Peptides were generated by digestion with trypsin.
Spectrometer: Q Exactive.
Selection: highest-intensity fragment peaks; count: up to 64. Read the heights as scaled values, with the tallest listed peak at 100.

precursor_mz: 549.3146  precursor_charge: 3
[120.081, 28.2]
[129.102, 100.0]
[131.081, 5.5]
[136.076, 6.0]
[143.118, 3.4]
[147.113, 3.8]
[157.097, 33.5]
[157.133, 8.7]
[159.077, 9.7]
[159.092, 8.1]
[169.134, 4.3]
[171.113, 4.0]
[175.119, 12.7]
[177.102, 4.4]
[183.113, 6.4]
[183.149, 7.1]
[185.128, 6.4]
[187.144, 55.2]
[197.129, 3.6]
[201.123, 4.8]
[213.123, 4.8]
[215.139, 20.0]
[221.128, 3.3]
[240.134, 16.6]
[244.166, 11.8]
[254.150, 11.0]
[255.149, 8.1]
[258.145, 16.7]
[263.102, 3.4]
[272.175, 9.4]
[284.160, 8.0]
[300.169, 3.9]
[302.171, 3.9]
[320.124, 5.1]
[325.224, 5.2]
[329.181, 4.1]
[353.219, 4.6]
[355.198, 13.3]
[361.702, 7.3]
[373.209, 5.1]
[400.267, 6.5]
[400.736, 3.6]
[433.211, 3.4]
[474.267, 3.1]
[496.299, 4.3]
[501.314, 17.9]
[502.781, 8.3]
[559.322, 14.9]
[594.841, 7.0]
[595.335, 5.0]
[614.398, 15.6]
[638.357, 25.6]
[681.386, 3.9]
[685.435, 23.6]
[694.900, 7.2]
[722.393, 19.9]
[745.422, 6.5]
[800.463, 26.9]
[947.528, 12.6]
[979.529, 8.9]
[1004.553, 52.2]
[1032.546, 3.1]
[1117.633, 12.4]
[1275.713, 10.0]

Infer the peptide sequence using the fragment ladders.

The uncharged mass of the precursor at m/z 549.3146 (3+) is 1644.922 Da.

y ions in order from the C-terminus, measured from water plus a proton (19.018):
y1 147.113: +128.095 = K
y2 244.166: +97.053 = P
y3 400.267: +156.101 = R
y4 501.314: +101.047 = T
y5 614.398: +113.084 = L/I
y6 685.435: +71.037 = A
y7 800.463: +115.028 = D
y8 947.528: +147.065 = F
y9 1004.553: +57.025 = G
y10 1117.633: +113.080 = L/I
y12 1275.713: +158.080 = maybe A + S, or G + T; order not shown
MH+ exceeds the last y ion by 370.22, corresponding to a gap, left open

b series, N-terminal end first, starting from the mass of a proton (1.007):
b 157.097: +156.090 = maybe R, or G + V; order not shown
b 258.145: +101.048 = T
b 1032.546: +774.401 = a gap, left open

The complement of y 1275.713 lies 113.08 from b 258.145: L/I

Result: [gap 156.090]TL[gap 158.080]LGFDALTRPK, incomplete where a mass is shown. L stands for leucine or isoleucine, which have the same mass.

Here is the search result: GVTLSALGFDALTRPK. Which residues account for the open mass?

The gap of 156.090 is GV, calculated 156.090.
The gap of 158.080 is SA, calculated 158.069.
Its calculated mass is 1644.920 Da, and the precursor gives 1644.922.

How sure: 0.99
Labelled peaks:
m/z 129.102: a2
m/z 187.144: internal TL-CO
m/z 1004.553: y9
m/z 157.097: b2
m/z 120.081: imm(F)
m/z 800.463: y7
m/z 638.357: y12++
m/z 685.435: y6
m/z 215.139: internal TL
m/z 501.314: y4
m/z 258.145: b3
m/z 240.134: b3-H2O
m/z 614.398: y5
m/z 559.322: y10++
m/z 947.528: y8
m/z 1117.633: y10
m/z 244.166: y2
m/z 1275.713: y12
m/z 159.077: internal SA
m/z 157.133: internal AL-CO
m/z 502.781: y9++
m/z 284.160: internal TLS-H2O
m/z 694.900: y13++
m/z 594.841: y11++
m/z 745.422: y14++
m/z 400.267: y3
m/z 185.128: internal AL
m/z 183.113: internal VT-H2O
m/z 131.081: internal SA-CO
m/z 320.124: internal GFD
m/z 373.209: internal TLSA
m/z 201.123: internal VT
m/z 353.219: b4-H2O
m/z 329.181: internal SALG
m/z 171.113: internal LG
m/z 302.171: internal TLS
m/z 147.113: y1
m/z 400.736: y7++
m/z 197.129: internal TL-H2O
m/z 433.211: internal LGFD
m/z 263.102: internal FD
m/z 143.118: internal LG-CO
m/z 474.267: y8++
m/z 1032.546: b11